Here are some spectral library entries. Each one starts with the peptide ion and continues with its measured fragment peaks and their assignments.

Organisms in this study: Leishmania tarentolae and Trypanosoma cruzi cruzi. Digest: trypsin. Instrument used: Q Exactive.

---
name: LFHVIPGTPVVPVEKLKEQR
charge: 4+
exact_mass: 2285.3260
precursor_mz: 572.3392
mass: [167.020, 169.134, 178.054, 192.999, 197.129, 210.026, 233.165, 237.135, 240.134, 296.197, 303.178, 326.170, 350.219, 361.027, 398.219, 432.220, 497.288, 560.319, 563.833, 610.373, 613.367, 653.343, 673.401, 711.427, 752.410, 764.445, 801.496, 847.487, 865.493, 930.536, 1029.614, 1126.662]
intensity: [100, 11, 2, 1, 12, 18, 1, 1, 1, 4, 4, 1, 1, 2, 5, 1, 7, 2, 5, 6, 2, 1, 2, 1, 1, 1, 1, 1, 2, 2, 1, 5]
label: [null, null, null, null, null, null, "a2", null, null, "int. PVV", "y2", "int. PVE", "int. HVI", null, "b3", "y3", "b4", "y4", "y9^2", "b5", "y10^2", null, "y5", "y12^2", null, "b7", "y6", "b8-H2O", "b8", "y7", "y8", "y9"]
Certainty: 99%

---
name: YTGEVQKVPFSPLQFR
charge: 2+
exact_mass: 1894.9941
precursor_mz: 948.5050
mass: [136.075, 147.113, 175.119, 187.071, 210.024, 213.086, 228.133, 237.122, 239.149, 240.133, 257.160, 265.117, 278.152, 286.138, 288.118, 304.127, 339.201, 356.228, 360.154, 387.186, 414.196, 417.190, 423.186, 433.170, 451.180, 455.296, 505.225, 515.246, 522.255, 532.239, 538.303, 550.248, 567.276, 641.359, 643.350, 660.290, 660.383, 661.286, 678.307, 747.412, 750.384, 753.842, 806.403, 877.477, 887.460, 894.479, 905.470, 939.982, 974.512, 991.532, 1033.450, 1090.602, 1118.531, 1146.528, 1218.696, 1329.738, 1346.752, 1358.607, 1445.815, 1505.665, 1506.686, 1590.773, 1618.769, 1619.755]
intensity: [3, 3, 4, 3, 3, 2, 4, 2, 6, 6, 5, 6, 6, 4, 5, 2, 2, 5, 3, 4, 2, 2, 3, 2, 9, 3, 2, 2, 4, 3, 3, 6, 2, 2, 2, 2, 5, 2, 6, 4, 2, 2, 5, 3, 9, 2, 23, 6, 3, 100, 2, 24, 2, 5, 13, 2, 11, 5, 3, 2, 2, 2, 2, 3]
label: ["immonium Y", null, "y1", "int. GE", null, null, "int. VQ", "a2", null, null, "int. QK", "b2", null, "int. GEV", "int. TGE", "b3-H2O", "int. PLQ", "int. VQK", null, "int. TGEV", "int. GEVQ", null, "a4", "b4-H2O", "b4", "int. VQKV", null, null, "a5", "b5-H2O", null, "b5", null, null, "y5-NH3", "b6-H2O", "y5", "b6-NH3", "b6", "y6", null, null, "b7", "a8", "b8-H2O", "y7", "b8", "p-NH3^2", "y8-NH3", "y8", null, "y9", null, null, "y10", "y11-NH3", "y11", null, "y12", null, null, null, null, null]
Certainty: 99%